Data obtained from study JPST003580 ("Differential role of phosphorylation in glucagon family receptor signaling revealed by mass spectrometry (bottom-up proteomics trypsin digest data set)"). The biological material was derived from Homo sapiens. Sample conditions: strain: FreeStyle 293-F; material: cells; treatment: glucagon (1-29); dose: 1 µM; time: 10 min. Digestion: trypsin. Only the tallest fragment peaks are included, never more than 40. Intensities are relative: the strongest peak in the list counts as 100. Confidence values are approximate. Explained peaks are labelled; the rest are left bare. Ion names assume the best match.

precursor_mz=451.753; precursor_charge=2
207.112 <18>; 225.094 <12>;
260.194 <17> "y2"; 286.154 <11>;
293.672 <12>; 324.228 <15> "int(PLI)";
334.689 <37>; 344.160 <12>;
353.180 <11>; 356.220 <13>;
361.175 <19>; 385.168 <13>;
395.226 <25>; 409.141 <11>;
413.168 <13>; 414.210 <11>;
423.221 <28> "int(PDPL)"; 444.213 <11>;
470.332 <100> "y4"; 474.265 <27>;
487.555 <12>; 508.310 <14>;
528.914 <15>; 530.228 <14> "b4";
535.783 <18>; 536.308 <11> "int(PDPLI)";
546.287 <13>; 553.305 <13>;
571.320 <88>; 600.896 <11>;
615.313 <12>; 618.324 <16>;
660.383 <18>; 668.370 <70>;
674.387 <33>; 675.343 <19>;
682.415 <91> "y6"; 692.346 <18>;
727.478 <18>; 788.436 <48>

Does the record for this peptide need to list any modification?
Yes, the peptide is modified: carbamidomethylation on the N-terminus.

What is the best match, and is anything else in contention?
#1 (+57.02)-YPDPLIK: 0.85

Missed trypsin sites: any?
Count: 0.